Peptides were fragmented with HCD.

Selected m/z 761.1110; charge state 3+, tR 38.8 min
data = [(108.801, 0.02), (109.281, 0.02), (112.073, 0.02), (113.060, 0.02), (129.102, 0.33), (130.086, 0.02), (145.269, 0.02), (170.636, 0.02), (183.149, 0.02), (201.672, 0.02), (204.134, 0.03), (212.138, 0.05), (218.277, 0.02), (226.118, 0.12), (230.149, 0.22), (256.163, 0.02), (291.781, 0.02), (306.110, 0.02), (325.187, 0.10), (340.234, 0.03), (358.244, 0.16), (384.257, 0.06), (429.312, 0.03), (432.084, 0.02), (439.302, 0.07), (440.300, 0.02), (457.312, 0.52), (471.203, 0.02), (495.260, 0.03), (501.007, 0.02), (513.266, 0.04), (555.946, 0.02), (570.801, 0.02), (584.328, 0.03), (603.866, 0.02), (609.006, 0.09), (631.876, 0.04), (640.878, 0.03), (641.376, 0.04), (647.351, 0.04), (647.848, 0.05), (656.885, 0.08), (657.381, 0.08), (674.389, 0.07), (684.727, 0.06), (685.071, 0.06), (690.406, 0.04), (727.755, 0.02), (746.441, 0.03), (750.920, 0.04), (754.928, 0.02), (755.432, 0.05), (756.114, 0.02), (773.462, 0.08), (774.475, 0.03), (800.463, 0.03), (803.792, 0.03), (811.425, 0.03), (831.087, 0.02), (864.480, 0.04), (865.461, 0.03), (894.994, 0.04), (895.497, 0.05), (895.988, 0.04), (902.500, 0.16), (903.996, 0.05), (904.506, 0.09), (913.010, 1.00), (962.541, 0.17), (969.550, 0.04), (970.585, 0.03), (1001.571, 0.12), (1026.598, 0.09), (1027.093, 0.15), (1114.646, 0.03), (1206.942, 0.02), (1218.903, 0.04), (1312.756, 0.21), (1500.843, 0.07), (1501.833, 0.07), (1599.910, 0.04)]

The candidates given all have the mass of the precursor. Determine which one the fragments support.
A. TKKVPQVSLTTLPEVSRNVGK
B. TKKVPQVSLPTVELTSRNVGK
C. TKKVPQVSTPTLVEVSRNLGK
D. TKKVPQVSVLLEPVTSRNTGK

Choose C, TKKVPQVSTPTLVEVSRNLGK. b and y ions matched: 12 for A, 12 for B, 22 for C and 12 for D.

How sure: confident
What each peak is:
129.102,y1-H2O+
130.086,y1-NH3+
204.134,y2+
212.138,b2-H2O+
226.118,PQ internal
230.149,b2+
325.187,VPQ internal
340.234,b3-H2O+
358.244,b3+
439.302,b4-H2O+
457.312,b4+
513.266,PQVST internal
631.876,b12-H2O++
640.878,b12++
641.376,b12++ isotope
656.885,y12++
657.381,y12++ isotope
674.389,y6+
684.727,y19+++
690.406,b13++
750.920,y14++
754.928,b14++
755.432,precursor-NH3+++
773.462,y7+
800.463,y15++
864.480,y16++
902.500,y8+
903.996,y17-H2O++
904.506,y17-NH3++
913.010,y17++
962.541,y18++
1001.571,y9+
1026.598,y19++
1027.093,y19++ isotope
1114.646,y10+
1312.756,y12+
1500.843,y14+
1599.910,y15+